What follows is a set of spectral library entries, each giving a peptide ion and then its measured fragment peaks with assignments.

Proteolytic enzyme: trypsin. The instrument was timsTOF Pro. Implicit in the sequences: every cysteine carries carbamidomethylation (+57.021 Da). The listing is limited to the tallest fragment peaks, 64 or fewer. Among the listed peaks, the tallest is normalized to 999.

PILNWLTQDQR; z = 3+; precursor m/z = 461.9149
198.142 | 42; 211.145 | 39 b2; 227.102 | 46; 242.200 | 52; 244.168 | 153;
270.199 | 41; 285.152 | 99; 303.179 | 460 y2; 303.192 | 65; 307.136 | 77;
322.196 | 53; 324.228 | 102 b3; 345.145 | 48; 353.158 | 37; 355.195 | 40;
360.177 | 59; 365.190 | 42; 372.150 | 63 QDQ internal; 376.188 | 39; 378.186 | 59;
393.243 | 49; 398.182 | 56; 400.153 | 39; 401.181 | 134 y3-NH3; 410.276 | 81 a4;
412.203 | 43; 418.201 | 39 y3; 418.266 | 65; 419.214 | 55; 424.249 | 55;
438.273 | 228 b4; 439.258 | 41; 440.201 | 52; 440.221 | 40; 456.909 | 43;
482.270 | 46; 484.260 | 70; 491.188 | 63; 496.183 | 43; 501.264 | 45;
529.228 | 57 y4-NH3; 530.284 | 38; 536.331 | 164; 536.346 | 49; 538.329 | 47;
542.193 | 72; 546.262 | 226 y4; 548.265 | 61; 564.337 | 58; 565.334 | 124;
570.244 | 65; 578.299 | 52 y9-H2O++; 580.336 | 51; 594.277 | 57; 596.356 | 195 a5;
608.322 | 54; 624.357 | 142 b5; 632.301 | 99; 633.306 | 113; 647.309 | 999 y5;
724.404 | 39; 760.390 | 86 y6; 783.518 | 39; 819.393 | 73
Estimated probability: 99%

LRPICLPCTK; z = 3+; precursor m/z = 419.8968
216.080 | 14; 226.688 | 23; 230.153 | 23 y2-H2O; 246.130 | 15; 248.165 | 20 y2;
248.181 | 17; 253.167 | 52 b2-NH3; 258.094 | 116; 261.686 | 16; 262.082 | 14;
269.161 | 14; 270.196 | 45 b2; 275.185 | 37; 275.681 | 29; 306.686 | 36;
315.113 | 18; 316.158 | 20; 317.721 | 14; 320.702 | 18; 332.222 | 14;
339.252 | 17 a3; 343.177 | 16; 346.207 | 14; 359.139 | 64 PCT internal; 364.199 | 22;
371.174 | 19 PIC internal; 371.663 | 15; 377.143 | 24; 384.271 | 14; 390.184 | 23 y3-H2O;
391.163 | 19 y3-NH3; 396.224 | 24; 408.192 | 210 y3; 410.192 | 40; 415.237 | 26;
430.227 | 22; 452.336 | 286 a4; 460.217 | 14; 479.339 | 15; 480.330 | 436 b4;
487.237 | 46 y4-H2O; 497.355 | 59; 505.243 | 999 y4; 505.266 | 36; 521.357 | 20;
527.279 | 29 RPIC internal; 543.328 | 14; 544.300 | 29; 549.348 | 303; 549.619 | 15;
550.375 | 28; 572.797 | 37 y9++; 612.363 | 213 a5; 613.433 | 30; 614.354 | 22;
618.323 | 27 y5; 620.328 | 15; 623.340 | 15 b5-NH3; 640.359 | 565 b5; 725.456 | 48;
725.461 | 42; 727.448 | 38; 753.445 | 38 b6; 778.358 | 45 y6
Estimated probability: 95%